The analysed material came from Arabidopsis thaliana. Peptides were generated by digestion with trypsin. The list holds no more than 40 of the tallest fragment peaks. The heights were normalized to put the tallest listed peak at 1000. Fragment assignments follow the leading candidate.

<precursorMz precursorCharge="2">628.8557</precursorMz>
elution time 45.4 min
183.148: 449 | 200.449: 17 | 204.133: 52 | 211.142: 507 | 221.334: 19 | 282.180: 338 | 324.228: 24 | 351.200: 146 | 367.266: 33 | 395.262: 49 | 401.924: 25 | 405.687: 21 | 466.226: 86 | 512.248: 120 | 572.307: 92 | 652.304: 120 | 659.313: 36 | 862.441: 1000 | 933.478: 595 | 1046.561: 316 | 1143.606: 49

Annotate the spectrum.
183.148 is a2, 211.142 is b2, 282.180 is int PIA, 324.228 is b3, 395.262 is b4, 572.307 is y10++, 652.304 is y5, 862.441 is y7, 933.478 is y8, 1046.561 is y9, 1143.606 is y10

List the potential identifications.
IPIAPINFSER - confident

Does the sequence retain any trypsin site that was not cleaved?
None were missed.

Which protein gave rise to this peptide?
Uncharacterized protein At2g04370 (Q9SJD2), residues 42 to 52.

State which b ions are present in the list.
b2, b3 and b4.

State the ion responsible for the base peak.
m/z 862.441 is y7: the last 7 residues (PINFSER), charge 1+.